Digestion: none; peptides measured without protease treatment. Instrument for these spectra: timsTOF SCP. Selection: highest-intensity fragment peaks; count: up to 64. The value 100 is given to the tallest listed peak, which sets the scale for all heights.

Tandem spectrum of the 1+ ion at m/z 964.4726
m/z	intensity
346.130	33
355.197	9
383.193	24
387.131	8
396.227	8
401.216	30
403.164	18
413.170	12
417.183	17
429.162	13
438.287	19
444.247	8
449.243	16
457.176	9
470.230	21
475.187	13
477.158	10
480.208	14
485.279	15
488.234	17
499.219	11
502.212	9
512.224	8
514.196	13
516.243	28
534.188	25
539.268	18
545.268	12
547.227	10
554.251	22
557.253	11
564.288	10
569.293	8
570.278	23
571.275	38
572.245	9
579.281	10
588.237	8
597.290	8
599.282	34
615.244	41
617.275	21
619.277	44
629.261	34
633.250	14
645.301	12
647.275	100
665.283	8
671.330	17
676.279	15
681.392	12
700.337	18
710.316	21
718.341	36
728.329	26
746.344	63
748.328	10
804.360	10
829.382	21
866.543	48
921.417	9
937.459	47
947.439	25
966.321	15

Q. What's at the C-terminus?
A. Valine, i.e. V.

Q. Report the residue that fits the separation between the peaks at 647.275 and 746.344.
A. Here the gap is 99.069, a match for valine (V) with its residue mass of 99.068.

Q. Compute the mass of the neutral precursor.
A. That works out to 963.465 Da: (m/z − 1.00728) × 1.

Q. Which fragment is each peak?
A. 346.130 -> internal TED, 383.193 -> b4-H2O, 401.216 -> b4, 449.243 -> y4, 475.187 -> internal EDMV, 516.243 -> b5, 564.288 -> y5, 619.277 -> a6, 629.261 -> b6-H2O, 647.275 -> b6, 728.329 -> b7-H2O, 746.344 -> b7, 829.382 -> b8-H2O, 947.439 -> precursor-NH3

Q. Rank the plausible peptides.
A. GLTEDMVTV
Conf.: confident, 99%

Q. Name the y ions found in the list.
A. y4 and y5.